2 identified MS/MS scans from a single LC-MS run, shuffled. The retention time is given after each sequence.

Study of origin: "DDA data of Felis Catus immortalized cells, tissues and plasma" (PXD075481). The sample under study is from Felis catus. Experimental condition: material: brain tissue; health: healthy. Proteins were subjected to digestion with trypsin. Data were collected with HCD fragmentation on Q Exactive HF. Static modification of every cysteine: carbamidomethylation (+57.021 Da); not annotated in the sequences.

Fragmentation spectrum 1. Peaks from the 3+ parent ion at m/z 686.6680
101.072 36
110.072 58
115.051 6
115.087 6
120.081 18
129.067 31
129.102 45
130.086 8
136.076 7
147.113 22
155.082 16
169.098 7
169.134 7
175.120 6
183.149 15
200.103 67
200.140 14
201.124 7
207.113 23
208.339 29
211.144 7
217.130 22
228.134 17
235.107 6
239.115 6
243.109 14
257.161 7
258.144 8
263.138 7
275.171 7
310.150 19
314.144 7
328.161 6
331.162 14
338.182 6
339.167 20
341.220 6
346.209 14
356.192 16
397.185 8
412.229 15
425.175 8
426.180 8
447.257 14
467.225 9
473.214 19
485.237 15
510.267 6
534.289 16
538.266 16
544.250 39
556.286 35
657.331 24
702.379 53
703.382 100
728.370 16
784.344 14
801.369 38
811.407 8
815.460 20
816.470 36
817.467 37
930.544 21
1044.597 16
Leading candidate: SFTHAIATTGGGGVNMGSHQK (very strong)
Ions assigned:
m/z 147.11: y1
m/z 275.17: y2
m/z 412.23: y3
m/z 556.29: y5
m/z 801.37: y7
m/z 235.11: b2
m/z 473.21: b4
m/z 544.25: b5
m/z 657.33: b6
m/z 728.37: b7
m/z 129.10: y1-H2O
m/z 130.09: y1-NH3
m/z 257.16: y2-H2O
m/z 258.14: y2-NH3
m/z 538.27: y5-H2O
m/z 784.34: y7-NH3
m/z 811.41: b8-H2O
m/z 485.24: b10-H2O^2+
m/z 207.11: a2
m/z 310.15: internal THA
m/z 331.16: internal ATTG
m/z 101.07: imm. Q
m/z 110.07: imm. H
m/z 120.08: imm. F
Apparently also in the isolation window: GAAQNIIPASTGAAK (2+, m/z 685.39): b2 129.07, b3 200.10, b4 328.16, y4 346.21, y5 447.26, y6 534.29, y8 702.38, y9 815.46
Retention time: 31.4 min

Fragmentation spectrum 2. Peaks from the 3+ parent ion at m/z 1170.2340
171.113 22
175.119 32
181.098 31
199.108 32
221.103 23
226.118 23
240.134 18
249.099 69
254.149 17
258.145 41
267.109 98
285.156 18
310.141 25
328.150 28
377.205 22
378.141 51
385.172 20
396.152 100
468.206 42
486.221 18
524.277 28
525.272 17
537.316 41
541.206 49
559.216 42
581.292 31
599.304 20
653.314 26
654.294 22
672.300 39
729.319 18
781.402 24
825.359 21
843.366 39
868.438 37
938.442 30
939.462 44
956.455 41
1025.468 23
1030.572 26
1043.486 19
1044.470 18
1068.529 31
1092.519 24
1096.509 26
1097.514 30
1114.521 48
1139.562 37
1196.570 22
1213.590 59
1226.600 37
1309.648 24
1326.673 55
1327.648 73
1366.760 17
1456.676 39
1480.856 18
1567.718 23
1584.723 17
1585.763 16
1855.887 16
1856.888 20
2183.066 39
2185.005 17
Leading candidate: EHEYLGNLSAVLPTEGTLQETSAEASKEFTEK (very strong)
Ions assigned:
m/z 377.21: y3
m/z 524.28: y4
m/z 653.31: y5
m/z 781.40: y6
m/z 868.44: y7
m/z 939.46: y8
m/z 1068.53: y9
m/z 1139.56: y10
m/z 1226.60: y11
m/z 1327.65: y12
m/z 1456.68: y13
m/z 1584.72: y14
m/z 1855.89: y17
m/z 2183.07: y20
m/z 267.11: b2
m/z 396.15: b3
m/z 559.22: b4
m/z 672.30: b5
m/z 729.32: b6
m/z 843.37: b7
m/z 956.46: b8
m/z 1043.49: b9
m/z 1114.52: b10
m/z 1213.59: b11
m/z 1326.67: b12
m/z 258.15: y2-H2O
m/z 1567.72: y14-NH3
m/z 249.10: b2-H2O
m/z 378.14: b3-H2O
m/z 541.21: b4-H2O
m/z 654.29: b5-H2O
m/z 825.36: b7-H2O
m/z 938.44: b8-H2O
m/z 1025.47: b9-H2O
m/z 1096.51: b10-H2O
m/z 1196.57: b11-NH3
m/z 1309.65: b12-NH3
m/z 171.11: internal LG
m/z 181.10: internal PT-H2O
m/z 199.11: internal PT
m/z 285.16: internal LGN
m/z 310.14: internal PTE-H2O
m/z 328.15: internal PTE
m/z 385.17: internal PTEG
m/z 486.22: internal PTEGT
m/z 599.30: internal PTEGTL
m/z 1097.51: b10-H2O M+1
m/z 1856.89: y17 M+1
Retention time: 103.7 min